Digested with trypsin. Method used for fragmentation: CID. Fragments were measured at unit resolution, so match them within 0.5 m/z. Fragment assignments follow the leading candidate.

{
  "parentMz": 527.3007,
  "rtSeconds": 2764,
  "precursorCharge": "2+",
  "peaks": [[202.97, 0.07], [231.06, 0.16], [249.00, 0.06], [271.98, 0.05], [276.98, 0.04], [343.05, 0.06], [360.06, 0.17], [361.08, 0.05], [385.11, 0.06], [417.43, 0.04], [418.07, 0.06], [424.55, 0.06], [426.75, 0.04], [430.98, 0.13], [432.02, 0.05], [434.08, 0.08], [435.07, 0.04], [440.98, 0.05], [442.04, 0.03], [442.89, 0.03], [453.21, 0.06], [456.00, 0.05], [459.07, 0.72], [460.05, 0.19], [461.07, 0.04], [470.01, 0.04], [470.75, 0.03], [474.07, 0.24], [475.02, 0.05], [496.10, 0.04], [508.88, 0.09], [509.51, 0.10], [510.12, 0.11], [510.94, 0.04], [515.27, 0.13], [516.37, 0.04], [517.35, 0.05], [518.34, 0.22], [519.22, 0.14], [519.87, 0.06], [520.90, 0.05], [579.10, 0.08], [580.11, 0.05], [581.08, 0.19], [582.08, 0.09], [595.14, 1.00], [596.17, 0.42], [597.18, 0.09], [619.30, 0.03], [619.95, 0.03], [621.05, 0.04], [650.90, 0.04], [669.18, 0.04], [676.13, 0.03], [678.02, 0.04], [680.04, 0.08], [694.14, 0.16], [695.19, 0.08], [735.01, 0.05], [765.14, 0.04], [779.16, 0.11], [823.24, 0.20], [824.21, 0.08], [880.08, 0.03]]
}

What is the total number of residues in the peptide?
A total of 9 residues.

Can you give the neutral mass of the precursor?
M = (m/z − 1.00728) × 2 = 1052.587 Da.

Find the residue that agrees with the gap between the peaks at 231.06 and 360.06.
The match is glutamate (E): gap 129.00, residue mass 129.04.

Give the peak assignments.
385.11: y3
595.14: y5
694.14: y6
823.24: y7
231.06: b2
360.06: b3
459.07: b4
669.18: b6
440.98: b4-H2O
202.97: a2
518.34: p-H2O 2+
361.08: b3 13C
460.05: b4 13C
596.17: y5 13C
695.19: y6 13C
824.21: y7 13C

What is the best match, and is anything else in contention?
TEEVPLPLR
Estimated probability: 0.90
Not ruled out: n/a

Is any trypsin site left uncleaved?
Missed sites: 0.

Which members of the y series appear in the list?
y3, y5, y6 and y7.